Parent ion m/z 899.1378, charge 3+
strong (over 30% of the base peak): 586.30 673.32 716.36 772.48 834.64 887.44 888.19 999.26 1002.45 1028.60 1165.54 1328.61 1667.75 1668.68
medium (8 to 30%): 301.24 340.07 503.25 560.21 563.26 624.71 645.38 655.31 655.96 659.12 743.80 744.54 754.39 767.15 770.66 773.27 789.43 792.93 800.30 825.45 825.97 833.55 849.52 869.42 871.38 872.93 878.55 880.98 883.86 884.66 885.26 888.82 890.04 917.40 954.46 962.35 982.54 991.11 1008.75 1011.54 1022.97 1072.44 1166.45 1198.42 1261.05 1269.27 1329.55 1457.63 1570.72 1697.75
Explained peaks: 560.21 y5; 887.44 y8; 1002.45 y9; 1165.54 y10; 1328.61 y11; 1457.63 y12; 1570.72 y13; 1667.75 y14; 834.64 y14++; 1028.60 b8; 563.26 b9++; 962.35 b15++; 1261.05 b21++; 869.42 y8-H2O; 655.96 y11-H2O++; 825.45 y14-H2O++; 1011.54 b8-NH3; 1166.45 y10 M+1; 1329.55 y11 M+1; 1668.68 y14 M+1
Possible sequences:
  AVGESVQK[TMT6plex]PLEYYDNNVNGTLR	0.99
Modifications: a TMT 6/10/11-plex tag on K8 | Calculated mass: 2694.3816 Da | Matched intensity: 45% | Bonds covered: 10 of 21

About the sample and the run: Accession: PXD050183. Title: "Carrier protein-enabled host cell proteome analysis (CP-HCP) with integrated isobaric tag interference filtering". The sample was prepared from Escherichia coli. Recorded for this sample: strain: DH5-alpha; material: cell lysate digest; medium: LB broth. Proteins were digested with trypsin. The measurements used Orbitrap Fusion as the mass spectrometer and CID for fragmentation. MS2 resolution: low (0.5 m/z tolerance).